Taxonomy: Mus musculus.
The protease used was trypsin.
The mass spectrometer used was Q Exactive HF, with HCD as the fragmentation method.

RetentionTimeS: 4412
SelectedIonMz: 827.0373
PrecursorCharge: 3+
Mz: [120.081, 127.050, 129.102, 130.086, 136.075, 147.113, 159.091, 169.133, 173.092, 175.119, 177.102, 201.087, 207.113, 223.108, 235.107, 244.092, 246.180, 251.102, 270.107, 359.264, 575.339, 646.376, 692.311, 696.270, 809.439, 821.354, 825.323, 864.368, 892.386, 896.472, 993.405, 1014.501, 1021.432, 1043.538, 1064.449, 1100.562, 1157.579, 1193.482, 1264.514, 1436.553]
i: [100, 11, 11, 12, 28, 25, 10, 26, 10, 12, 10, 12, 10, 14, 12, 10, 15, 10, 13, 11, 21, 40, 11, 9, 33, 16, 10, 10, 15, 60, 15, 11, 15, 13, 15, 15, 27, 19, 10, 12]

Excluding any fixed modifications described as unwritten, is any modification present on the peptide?
No reportable modification.

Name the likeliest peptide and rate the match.
GDPVGDHWEAEEGGFSYATDLVK
ID confidence: very high

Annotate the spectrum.
120.081: immonium F; 129.102: y1-H2O; 130.086: y1-NH3; 136.075: immonium Y; 147.113: y1; 159.091: immonium W; 173.092: int(AT); 201.087: int(EA); 207.113: int(FS-CO); 223.108: int(SY-CO); 235.107: int(FS); 244.092: int(EGG); 246.180: y2; 251.102: int(SY); 270.107: b3; 359.264: y3; 575.339: y5; 646.376: y6; 692.311: int(PVGDHW); 809.439: y7; 864.368: b8; 896.472: y8; 993.405: b9; 1043.538: y9; 1064.449: b10; 1100.562: y10; 1157.579: y11; 1193.482: b11

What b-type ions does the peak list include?
b3, b8, b9, b10 and b11.

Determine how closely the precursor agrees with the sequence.
The computed m/z is 827.0398; the error is therefore -3.0 ppm.

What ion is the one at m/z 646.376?
m/z 646.376 represents y6, namely the last 6 residues (ATDLVK), charge 1+.

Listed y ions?
y1, y2, y3, y5, y6, y7, y8, y9, y10 and y11.